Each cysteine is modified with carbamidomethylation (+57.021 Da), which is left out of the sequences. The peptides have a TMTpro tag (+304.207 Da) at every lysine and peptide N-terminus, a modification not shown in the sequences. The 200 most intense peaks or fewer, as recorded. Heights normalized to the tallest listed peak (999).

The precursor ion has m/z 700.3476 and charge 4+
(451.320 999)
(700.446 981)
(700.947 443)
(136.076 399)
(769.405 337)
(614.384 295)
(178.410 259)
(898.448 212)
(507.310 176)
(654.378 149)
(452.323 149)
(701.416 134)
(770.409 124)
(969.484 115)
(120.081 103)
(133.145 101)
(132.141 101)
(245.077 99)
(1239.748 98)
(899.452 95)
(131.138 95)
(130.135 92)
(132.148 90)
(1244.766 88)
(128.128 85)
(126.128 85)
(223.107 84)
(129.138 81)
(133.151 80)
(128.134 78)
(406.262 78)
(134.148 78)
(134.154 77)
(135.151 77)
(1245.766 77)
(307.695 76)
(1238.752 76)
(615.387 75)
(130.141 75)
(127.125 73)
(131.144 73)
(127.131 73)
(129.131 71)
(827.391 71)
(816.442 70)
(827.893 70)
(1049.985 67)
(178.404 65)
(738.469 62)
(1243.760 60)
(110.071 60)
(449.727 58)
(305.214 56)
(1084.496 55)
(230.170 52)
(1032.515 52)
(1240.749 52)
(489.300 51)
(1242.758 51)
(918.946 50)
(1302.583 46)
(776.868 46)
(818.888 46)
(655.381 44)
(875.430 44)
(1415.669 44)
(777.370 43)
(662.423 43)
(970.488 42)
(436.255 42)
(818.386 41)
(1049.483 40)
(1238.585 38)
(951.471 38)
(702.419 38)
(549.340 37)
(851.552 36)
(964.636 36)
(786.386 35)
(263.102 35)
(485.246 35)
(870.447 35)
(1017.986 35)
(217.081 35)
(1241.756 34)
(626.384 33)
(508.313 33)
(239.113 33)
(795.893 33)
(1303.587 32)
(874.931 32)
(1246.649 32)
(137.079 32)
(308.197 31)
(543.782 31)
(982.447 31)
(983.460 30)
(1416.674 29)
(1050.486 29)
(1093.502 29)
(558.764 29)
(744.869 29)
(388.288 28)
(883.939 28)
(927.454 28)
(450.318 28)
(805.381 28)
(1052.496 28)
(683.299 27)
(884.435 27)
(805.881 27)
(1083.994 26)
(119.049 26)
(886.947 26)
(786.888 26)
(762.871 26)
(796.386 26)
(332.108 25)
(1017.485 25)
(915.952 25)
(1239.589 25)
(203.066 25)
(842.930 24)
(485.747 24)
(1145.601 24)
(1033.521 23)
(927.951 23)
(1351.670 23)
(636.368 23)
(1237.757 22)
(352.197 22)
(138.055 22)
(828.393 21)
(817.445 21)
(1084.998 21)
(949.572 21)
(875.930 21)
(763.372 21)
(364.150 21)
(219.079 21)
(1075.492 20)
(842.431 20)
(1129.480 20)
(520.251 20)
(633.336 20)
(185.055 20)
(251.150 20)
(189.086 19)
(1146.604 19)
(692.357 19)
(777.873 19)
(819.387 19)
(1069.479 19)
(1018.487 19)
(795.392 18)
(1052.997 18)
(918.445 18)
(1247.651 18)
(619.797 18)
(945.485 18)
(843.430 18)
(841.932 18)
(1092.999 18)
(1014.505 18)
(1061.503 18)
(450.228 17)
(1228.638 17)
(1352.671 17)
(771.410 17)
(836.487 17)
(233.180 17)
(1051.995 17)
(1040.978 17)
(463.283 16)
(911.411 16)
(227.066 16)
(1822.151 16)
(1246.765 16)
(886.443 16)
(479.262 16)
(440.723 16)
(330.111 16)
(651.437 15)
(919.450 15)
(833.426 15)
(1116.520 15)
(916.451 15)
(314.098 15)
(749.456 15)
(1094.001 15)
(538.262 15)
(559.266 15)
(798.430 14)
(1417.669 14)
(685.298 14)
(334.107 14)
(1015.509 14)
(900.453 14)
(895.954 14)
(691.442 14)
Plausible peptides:
1. TTFDEAM(+15.99)ADLHTLSEDSYK (very strong)
Elemental formula: C109[13C]14H190N24[15N]4O43S; Calculated monoisotopic mass: 2797.3613 Da; Bonds covered: 17 of 18; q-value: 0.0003; From protein: 14-3-3 protein sigma (SFN, P31947); Residues: 196-214; Measured neutral mass: 2797.361 Da
Peak identities:
y1: 451.320
y2: 614.384
y2++: 307.695
y4: 816.442
y5: 945.485
y6: 1032.515
y7: 1145.601
y8: 1246.649
y9++: 692.357
y12++: 841.932
b1: 406.262
b2: 507.310
b3: 654.378
b4: 769.405
b5: 898.448
b6: 969.484
b7: 1116.520
b9: 1302.583
b10: 1415.669
b11++: 776.868
b12++: 827.391
b13++: 883.939
b14++: 927.454
b16++: 1049.483
b17++: 1092.999
y4-H2O: 798.430
y6-H2O: 1014.505
y8-H2O: 1228.638
y12-NH3++: 833.426
b2-H2O: 489.300
b3-H2O: 636.368
b6-H2O: 951.471
b9-CH4SO: 1238.585
b10-CH4SO: 1351.670
b12-H2O++: 818.386
b13-H2O++: 874.931
b14-H2O++: 918.445
b17-H2O++: 1083.994
a3: 626.384
a5: 870.447
internal DS-H2O: 185.055
internal SE-CO: 189.086
internal DS: 203.066
internal SE: 217.081
internal AM(+15.99): 219.079
internal DE-H2O: 227.066
internal HT: 239.113
internal DE: 245.077
internal LH: 251.150
internal FD: 263.102
internal SED-H2O: 314.098
internal SED: 332.108
internal M(+15.99)AD: 334.107
internal LHT: 352.197
internal TFD: 364.150
immonium H: 110.071
immonium F: 120.081
immonium Y: 136.076
whole tag: 305.214
reporter: 126.128
reporter: 127.125
reporter: 127.131
reporter: 128.128
reporter: 128.134
reporter: 129.131
reporter: 129.138
reporter: 130.135
reporter: 130.141
reporter: 131.138
reporter: 131.144
reporter: 132.141
reporter: 132.148
reporter: 133.145
reporter: 133.151
reporter: 134.148
reporter: 134.154
reporter: 135.151
immonium Y M+1: 137.079
y2++ M+1: 308.197
y1 M+1: 452.323
b2 M+1: 508.313
y2 M+1: 615.387
b3 M+1: 655.381
b4 M+1: 770.409
b4 M+2: 771.410
b11++ M+1: 777.370
b11++ M+2: 777.873
y4 M+1: 817.445
b12-H2O++ M+1: 818.888
b12-H2O++ M+2: 819.387
b12++ M+1: 827.893
b12++ M+2: 828.393
y12++ M+1: 842.431
y12++ M+2: 842.930
y12++ M+3: 843.430
b13-H2O++ M+1: 875.430
b13-H2O++ M+2: 875.930
b13++ M+1: 884.435
b5 M+1: 899.452
b5 M+2: 900.453
b14++ M+1: 927.951
b6 M+1: 970.488
y6-H2O M+1: 1015.509
y6 M+1: 1033.521
b16++ M+1: 1049.985
b16++ M+2: 1050.486
b17-H2O++ M+1: 1084.496
b17-H2O++ M+2: 1084.998
b17++ M+1: 1093.502
b17++ M+2: 1094.001
y7 M+1: 1146.604
b9-CH4SO M+1: 1239.589
y8 M+1: 1247.651
b9 M+1: 1303.587
b10-CH4SO M+1: 1352.671
b10 M+1: 1416.674
b10 M+2: 1417.669
Looks chimeric with: MLISSIK, charge 2, m/z 700.45; its peaks: b2 549.340, y3 651.437, b3 662.423, y4 738.469, b4 749.456, b5 836.487, y5 851.552, b6 949.572, y6 964.636

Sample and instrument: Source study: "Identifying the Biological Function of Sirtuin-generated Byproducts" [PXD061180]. In terms of species, the sample is from Homo sapiens. Sample conditions: strain: HCT116; material: cell lysate; extract: soluble fraction after 48-58 °C heat gradient; multiplexed treatments: water control, O-acetyl-ADP-ribose, ADP-ribose, nicotinamide, NAD, AMP (1 mM each). Enzyme: trypsin. Setup: Orbitrap Fusion Lumos, HCD.